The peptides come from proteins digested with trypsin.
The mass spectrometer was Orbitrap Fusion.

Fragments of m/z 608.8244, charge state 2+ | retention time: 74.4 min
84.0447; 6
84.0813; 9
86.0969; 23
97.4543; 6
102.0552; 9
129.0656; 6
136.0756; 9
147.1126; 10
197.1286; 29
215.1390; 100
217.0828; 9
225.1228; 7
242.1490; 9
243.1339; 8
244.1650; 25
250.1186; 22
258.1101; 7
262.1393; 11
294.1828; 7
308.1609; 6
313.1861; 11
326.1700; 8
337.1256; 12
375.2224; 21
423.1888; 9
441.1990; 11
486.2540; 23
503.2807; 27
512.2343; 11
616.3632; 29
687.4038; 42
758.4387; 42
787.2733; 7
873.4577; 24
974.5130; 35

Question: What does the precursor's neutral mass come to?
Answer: That works out to 1215.634 Da: (m/z − 1.00728) × 2.

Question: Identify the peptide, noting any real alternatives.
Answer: {"ELTDAAIQLDK": "99%"}

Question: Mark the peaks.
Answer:
- E-H2O immonium, 84.04
- K-NH3 immonium, 84.08
- L/I immonium, 86.10
- a_1+, 102.06
- y_1+, 147.11
- a_2+, 215.14
- internal-TD, 217.08
- b_2-H2O+, 225.12
- internal-IQ, 242.15
- b_2+, 243.13
- internal-DAA, 258.11
- y_2+, 262.14
- internal-AIQ, 313.19
- b_3-H2O+, 326.17
- y_3+, 375.22
- b_4-H2O+, 441.20
- y_4-NH3+, 486.25
- y_4+, 503.28
- b_5-H2O+, 512.23
- y_5+, 616.36
- y_6+, 687.40
- y_7+, 758.44
- y_8+, 873.46
- y_9+, 974.51